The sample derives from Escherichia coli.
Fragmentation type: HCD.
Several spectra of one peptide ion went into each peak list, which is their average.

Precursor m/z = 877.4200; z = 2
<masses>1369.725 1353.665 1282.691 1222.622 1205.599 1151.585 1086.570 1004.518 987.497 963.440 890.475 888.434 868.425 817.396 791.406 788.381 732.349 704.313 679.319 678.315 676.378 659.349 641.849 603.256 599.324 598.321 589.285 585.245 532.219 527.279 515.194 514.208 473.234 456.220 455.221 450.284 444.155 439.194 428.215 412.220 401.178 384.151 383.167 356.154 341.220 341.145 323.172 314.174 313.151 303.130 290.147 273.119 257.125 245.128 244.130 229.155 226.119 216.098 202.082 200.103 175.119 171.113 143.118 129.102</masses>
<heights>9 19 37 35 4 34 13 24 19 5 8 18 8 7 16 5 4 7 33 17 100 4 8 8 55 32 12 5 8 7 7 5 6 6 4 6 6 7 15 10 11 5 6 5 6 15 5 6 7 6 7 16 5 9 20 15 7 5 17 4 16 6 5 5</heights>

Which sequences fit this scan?
SGGAQMAFNVDPEFKR
Probability: 0.99
Not ruled out: none

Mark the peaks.
175.119: y1 | 200.103: internal AQ | 202.082: b3 | 245.128: a4 | 257.125: internal GAQ | 273.119: b4 | 383.167: b5-H2O | 384.151: b5-NH3 | 401.178: b5 | 450.284: y3 | 514.208: b6-H2O | 515.194: b6-NH3 | 532.219: b6 | 585.245: b7-H2O | 603.256: b7 | 659.349: y5-NH3 | 676.378: y5 | 791.406: y6 | 890.475: y7 | 963.440: b10 | 987.497: y8-NH3 | 1004.518: y8 | 1151.585: y9 | 1205.599: y10-NH3 | 1222.622: y10 | 1353.665: y11

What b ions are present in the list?
b3, b4, b5, b6, b7 and b10.